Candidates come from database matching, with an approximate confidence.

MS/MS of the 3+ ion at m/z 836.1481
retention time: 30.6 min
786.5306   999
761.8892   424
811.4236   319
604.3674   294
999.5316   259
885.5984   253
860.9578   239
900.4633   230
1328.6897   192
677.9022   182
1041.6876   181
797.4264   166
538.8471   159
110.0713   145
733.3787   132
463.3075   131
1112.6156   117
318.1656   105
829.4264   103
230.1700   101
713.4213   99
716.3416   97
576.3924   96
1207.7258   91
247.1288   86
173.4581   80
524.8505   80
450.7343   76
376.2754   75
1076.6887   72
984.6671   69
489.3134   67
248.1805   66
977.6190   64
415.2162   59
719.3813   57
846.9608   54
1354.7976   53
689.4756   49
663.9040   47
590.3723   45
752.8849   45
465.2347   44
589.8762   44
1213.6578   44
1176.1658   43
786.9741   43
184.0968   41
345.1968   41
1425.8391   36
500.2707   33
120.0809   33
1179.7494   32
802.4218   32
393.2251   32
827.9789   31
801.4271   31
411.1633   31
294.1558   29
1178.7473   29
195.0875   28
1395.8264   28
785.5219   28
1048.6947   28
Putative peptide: [TMT6plex]-DQENLAVITDHGVVPLLSK[TMT6plex]
Estimated confidence: confident
Competing matches: none found
Mass error: +0.7 ppm
Matched intensity: 67%
Bond coverage: 16 of 18
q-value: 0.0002
Source protein: Outer dynein arm-docking complex subunit 2 (ODAD2, Q5T2S8)
Observed mass: 2505.422 Da
Order not fixed by the main ion series: Q2-N4
Labelled peaks: 786.5306 [y5+]; 761.8892 [b12++]; 811.4236 [b13++]; 999.5316 [b7+]; 885.5984 [y6+]; 860.9578 [b14++]; 900.4633 [b6+]; 1328.6897 [b10+]; 1041.6876 [y8+]; 110.0713 [H immonium]; 733.3787 [b11++]; 463.3075 [y2+]; 1112.6156 [b8+]; 829.4264 [b5+]; 230.1700 [intact tag]; 716.3416 [b4+]; 576.3924 [y3+]; 376.2754 [y1+]; 984.6671 [y7+]; 689.4756 [y4+]; 590.3723 [y9++ iso1]; 752.8849 [b12-H2O++]; 589.8762 [y9++]; 1213.6578 [b9+]; 345.1968 [b1+]; 1179.7494 [y9+ iso1]; 802.4218 [b13-H2O++]; 393.2251 [int. HGVV]; 801.4271 [a5+]; 411.1633 [int. TDHG]; 294.1558 [int. HGV]; 1178.7473 [y9+]; 195.0875 [int. HG]

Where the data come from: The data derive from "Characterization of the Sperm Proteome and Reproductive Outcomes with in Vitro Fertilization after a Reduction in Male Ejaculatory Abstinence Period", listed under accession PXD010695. Organism of origin: Homo sapiens. Conditions of this sample: material: sperm from semen; clinical group: normal. Protease: trypsin. Fragment spectra were generated by HCD and measured on Orbitrap Fusion.